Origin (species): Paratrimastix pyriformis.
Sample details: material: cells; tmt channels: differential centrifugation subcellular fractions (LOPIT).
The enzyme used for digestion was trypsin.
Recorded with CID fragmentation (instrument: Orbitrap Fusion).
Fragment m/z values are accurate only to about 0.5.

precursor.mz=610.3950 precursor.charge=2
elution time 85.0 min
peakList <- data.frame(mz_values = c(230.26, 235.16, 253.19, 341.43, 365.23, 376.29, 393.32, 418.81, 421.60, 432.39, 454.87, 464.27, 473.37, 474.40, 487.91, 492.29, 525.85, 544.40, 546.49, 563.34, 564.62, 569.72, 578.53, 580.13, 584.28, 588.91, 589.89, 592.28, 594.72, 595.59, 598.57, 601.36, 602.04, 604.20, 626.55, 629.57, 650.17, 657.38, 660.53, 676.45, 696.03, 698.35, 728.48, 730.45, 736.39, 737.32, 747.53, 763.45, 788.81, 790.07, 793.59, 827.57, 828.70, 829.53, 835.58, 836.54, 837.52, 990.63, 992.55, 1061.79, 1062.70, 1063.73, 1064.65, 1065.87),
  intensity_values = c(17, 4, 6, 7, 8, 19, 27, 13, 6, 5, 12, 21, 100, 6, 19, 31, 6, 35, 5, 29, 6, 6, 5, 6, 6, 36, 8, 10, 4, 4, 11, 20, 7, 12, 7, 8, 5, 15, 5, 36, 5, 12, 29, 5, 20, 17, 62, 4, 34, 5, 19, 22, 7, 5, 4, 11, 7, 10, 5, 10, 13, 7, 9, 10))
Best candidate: (+229.16)-YVALAPK(+229.16) (99%)
PTMs: a TMT 6/10/11-plex tag on the N-terminus and a TMT 6/10/11-plex tag on K7; Intensity explained: 50%; Measured neutral mass: 1218.775 Da; Residues the ladder does not order: none
Matched peaks: 365.23 -> a1; 376.29 -> y1; 393.32 -> b1; 464.27 -> a2; 473.37 -> y2; 492.29 -> b2; 544.40 -> y3; 563.34 -> b3; 601.36 -> p-H2O++; 657.38 -> y4; 676.45 -> b4; 728.48 -> y5; 730.45 -> b5-NH3; 747.53 -> b5; 827.57 -> y6; 828.70 -> y6 isotope